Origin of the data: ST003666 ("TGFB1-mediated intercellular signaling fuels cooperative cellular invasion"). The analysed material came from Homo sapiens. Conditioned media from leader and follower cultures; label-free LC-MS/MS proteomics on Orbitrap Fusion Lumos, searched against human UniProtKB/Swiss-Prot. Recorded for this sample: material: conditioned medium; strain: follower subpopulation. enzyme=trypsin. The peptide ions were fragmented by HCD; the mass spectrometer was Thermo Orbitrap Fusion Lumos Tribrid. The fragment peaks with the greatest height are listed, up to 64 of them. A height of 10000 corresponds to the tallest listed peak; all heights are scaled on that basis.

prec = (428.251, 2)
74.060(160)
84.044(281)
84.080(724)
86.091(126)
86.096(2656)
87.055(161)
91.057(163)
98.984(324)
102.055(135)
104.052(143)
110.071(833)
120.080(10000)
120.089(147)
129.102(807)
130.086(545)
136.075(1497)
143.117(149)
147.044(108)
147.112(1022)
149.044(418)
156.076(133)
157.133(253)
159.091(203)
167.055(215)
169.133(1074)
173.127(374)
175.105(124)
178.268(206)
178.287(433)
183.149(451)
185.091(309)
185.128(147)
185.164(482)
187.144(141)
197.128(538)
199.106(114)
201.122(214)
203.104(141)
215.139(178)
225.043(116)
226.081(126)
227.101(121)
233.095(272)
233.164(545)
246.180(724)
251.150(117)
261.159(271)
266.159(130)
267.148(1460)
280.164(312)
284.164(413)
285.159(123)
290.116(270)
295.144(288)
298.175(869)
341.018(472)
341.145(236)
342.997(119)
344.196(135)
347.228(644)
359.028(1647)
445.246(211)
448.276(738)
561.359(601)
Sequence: FFITTVK
Conf.: 0.98
Formula: C43H66N8O10
Backbone bonds with an ion: 5 of 6
Cleavage: one end was not made by the enzyme
Matched peaks: 74.060 Imm-T, 84.080 Imm-K-17, 86.096 Imm-L/I, 120.080 Imm-F, 129.102 y1-18, 130.086 y1-17, 147.112 y1, 173.127 TV-28 internal, 185.091 TT-18 internal, 187.144 IT-28 internal, 197.128 IT-18 internal, 201.122 TV internal, 203.104 TT internal, 215.139 IT internal, 233.164 FI-28 internal, 246.180 y2, 261.159 FI internal, 267.148 a2, 295.144 b2, 347.228 y3, 448.276 y4, 561.359 y5